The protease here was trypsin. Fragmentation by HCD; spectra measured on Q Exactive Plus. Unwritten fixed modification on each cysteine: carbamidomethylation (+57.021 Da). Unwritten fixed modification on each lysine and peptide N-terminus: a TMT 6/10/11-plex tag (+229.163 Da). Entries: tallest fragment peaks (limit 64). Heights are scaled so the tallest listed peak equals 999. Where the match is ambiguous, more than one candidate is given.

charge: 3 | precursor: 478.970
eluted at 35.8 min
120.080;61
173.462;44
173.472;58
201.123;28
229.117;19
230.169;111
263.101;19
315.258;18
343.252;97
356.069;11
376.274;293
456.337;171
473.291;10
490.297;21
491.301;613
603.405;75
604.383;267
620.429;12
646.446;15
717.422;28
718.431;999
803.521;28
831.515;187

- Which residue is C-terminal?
  The residue is lysine (K).

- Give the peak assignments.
  376.27 y1, 491.30 y2, 604.38 y3, 343.25 b1, 456.34 b2, 603.41 b3, 718.43 b4, 831.52 b5, 315.26 a1, 803.52 a5, 473.29 p-NH3(3+), 201.12 int. DI-CO, 229.12 int. DI, 263.10 int. FD, 120.08 imm(F), 230.17 whole tag

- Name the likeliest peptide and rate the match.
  {"ILFDILDK": "secure, 99%"}

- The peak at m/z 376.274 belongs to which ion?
  Assignment for m/z 376.274: y1, i.e. the last residue (K), charge 1+.

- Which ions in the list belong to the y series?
  y1, y2 and y3.

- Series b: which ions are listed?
  b1, b2, b3, b4 and b5.